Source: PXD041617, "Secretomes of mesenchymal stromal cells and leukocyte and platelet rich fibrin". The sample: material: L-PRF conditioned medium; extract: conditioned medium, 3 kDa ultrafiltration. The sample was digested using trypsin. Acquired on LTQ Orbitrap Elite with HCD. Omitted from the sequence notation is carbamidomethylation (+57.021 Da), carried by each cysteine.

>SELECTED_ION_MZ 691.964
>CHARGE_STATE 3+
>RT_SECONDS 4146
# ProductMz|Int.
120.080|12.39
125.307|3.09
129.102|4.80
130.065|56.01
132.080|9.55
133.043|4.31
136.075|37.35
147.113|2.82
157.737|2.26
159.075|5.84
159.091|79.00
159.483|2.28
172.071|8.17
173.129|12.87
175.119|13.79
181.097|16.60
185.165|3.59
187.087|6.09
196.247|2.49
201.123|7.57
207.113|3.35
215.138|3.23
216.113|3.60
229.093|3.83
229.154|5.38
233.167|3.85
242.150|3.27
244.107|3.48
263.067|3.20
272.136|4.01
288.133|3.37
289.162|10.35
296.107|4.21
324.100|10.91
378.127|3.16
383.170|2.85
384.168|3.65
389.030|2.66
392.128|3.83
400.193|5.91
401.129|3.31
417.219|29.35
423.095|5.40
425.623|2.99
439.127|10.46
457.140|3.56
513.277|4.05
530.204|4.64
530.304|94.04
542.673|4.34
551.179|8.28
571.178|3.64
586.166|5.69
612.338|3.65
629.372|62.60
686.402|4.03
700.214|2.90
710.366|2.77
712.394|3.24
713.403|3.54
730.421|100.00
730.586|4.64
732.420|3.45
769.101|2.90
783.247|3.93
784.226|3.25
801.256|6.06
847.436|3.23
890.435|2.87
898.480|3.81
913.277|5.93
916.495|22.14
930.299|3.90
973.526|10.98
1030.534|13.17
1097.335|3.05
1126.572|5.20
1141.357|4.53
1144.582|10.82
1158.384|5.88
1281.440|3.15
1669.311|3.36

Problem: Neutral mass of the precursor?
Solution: It comes to 2072.870 Da, via (m/z − 1.00728) × 3.

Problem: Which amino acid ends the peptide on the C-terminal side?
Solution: Arginine, written R.

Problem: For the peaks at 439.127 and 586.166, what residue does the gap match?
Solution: The gap is 147.039, which matches methionine (M) with oxidation, residue mass 147.035.

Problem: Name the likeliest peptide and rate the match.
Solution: YCDM[+15.9949]NTENGGWTVIQNR
Probability: 99%

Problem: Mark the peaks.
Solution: 133.043: Imm-C(cam); 136.075: Imm-Y; 159.091: Imm-W; 172.071: internal-NG; 173.129: internal-TV-CO; 175.119: y1; 201.123: internal-TV; 216.113: internal-GW-CO; 229.093: internal-NGG; 242.150: internal-IQ; 244.107: internal-GW; 263.067: internal-DM[+15.9949]; 272.136: y2-NH3; 288.133: internal-WT; 289.162: y2; 296.107: a2; 324.100: b2; 400.193: y3-NH3; 417.219: y3; 439.127: b3; 513.277: y4-NH3; 530.304: y4; 586.166: b4; 612.338: y5-NH3; 629.372: y5; 700.214: b5; 713.403: y6-NH3; 730.421: y6; 783.247: b6-H2O; 784.226: b6-NH3; 801.256: b6; 898.480: y7-H2O; 913.277: b7-NH3; 916.495: y7; 930.299: b7; 973.526: y8; 1030.534: y9; 1126.572: y10-H2O; 1141.357: b10-NH3; 1144.582: y10; 1158.384: b10

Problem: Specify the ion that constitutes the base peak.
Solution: m/z: 730.421 | Ion: y6 | Description: the last 6 residues (TVIQNR), charge 1+

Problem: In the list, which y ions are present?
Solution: y1, y2, y3, y4, y5, y6, y7, y8, y9 and y10.